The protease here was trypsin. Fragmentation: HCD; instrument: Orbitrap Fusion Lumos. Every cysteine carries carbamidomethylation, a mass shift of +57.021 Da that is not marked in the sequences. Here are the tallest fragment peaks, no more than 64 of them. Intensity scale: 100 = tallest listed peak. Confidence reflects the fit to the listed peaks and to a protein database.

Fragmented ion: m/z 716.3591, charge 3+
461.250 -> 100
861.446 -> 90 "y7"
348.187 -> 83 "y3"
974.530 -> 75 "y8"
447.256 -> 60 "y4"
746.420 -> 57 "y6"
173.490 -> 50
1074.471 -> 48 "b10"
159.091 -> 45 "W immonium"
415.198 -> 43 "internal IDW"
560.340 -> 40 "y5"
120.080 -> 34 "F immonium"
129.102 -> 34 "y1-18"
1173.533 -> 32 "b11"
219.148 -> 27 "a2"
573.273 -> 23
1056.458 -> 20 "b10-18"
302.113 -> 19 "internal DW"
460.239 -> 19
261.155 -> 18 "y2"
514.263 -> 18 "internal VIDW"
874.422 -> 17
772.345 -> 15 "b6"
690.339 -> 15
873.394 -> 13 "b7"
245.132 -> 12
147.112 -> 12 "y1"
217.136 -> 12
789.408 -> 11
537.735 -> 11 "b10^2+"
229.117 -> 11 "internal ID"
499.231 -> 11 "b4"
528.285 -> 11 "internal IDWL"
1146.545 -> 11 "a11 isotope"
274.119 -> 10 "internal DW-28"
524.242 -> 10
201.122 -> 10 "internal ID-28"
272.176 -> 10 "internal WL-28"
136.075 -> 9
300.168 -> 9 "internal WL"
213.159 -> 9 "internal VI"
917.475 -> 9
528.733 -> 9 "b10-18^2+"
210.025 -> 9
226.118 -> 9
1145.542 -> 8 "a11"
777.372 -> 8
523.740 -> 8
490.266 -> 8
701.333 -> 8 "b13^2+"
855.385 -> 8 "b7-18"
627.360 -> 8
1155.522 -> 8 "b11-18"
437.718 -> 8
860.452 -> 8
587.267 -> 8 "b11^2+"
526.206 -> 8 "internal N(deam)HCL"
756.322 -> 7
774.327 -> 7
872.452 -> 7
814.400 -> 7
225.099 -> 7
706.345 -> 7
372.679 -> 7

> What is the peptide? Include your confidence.
VFN(deam)HCLTGSGVIDWLVSNK
Match probability: 95%